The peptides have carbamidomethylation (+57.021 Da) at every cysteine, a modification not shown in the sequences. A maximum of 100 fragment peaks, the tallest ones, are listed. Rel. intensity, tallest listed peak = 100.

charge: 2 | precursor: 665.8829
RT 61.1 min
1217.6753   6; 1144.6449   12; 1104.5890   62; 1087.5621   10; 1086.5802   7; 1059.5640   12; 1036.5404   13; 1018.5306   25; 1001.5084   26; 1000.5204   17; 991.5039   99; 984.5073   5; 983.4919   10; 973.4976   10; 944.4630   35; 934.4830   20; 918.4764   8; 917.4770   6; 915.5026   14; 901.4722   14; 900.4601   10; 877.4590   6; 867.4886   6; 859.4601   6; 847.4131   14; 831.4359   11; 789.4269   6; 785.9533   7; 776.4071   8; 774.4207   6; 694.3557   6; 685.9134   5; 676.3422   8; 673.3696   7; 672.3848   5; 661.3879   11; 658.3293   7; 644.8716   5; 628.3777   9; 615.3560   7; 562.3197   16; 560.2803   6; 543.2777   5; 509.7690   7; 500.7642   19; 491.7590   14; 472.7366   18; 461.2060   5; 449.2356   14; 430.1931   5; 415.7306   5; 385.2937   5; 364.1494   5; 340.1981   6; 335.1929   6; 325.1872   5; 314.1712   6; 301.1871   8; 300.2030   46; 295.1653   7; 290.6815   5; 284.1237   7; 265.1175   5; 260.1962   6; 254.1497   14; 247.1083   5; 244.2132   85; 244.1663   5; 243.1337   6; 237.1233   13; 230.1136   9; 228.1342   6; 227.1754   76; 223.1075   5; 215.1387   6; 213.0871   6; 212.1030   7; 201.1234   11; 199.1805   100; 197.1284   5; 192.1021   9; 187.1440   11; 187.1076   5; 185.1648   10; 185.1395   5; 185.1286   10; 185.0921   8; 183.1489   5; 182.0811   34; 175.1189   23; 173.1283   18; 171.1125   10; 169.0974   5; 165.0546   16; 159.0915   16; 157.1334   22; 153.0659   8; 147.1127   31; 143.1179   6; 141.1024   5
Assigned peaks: y1+ = 147.1127 | y3+ = 335.1929 | y4+ = 449.2356 | y5+ = 562.3197 | y6+ = 661.3879 | y7+ = 776.4071 | y8+ = 877.4590 | y9+ = 934.4830 | y10+ = 991.5039 | y11+ = 1104.5890 | y12+ = 1217.6753 | b2+ = 227.1754 | y10-H2O+ = 973.4976 | y11-H2O+ = 1086.5802 | y11-NH3+ = 1087.5621 | a2+ = 199.1805 | internal IGG = 228.1342
Candidate: ILIGGTDVLNSTK
How sure: 99%
Alternatives: none
Explained intensity: 35%
Backbone bonds with an ion: 11 of 12
Organism: Entamoeba histolytica
Neutral mass: 1329.751 Da
Order taken from the database: S11-T12

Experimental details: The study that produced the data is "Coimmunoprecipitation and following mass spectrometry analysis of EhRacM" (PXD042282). The sample analysed here came from Entamoeba histolytica HM-1:IMSS. Recorded for this sample: strain: HM-1:IMSS; material: trophozoites; genotype: empty vector (pEhEx-HA mock); treatment: DSP crosslinking; medium: BIS medium; extract: anti-HA co-immunoprecipitation eluate. The digesting enzyme was trypsin. Analysis was carried out on Orbitrap Fusion Lumos.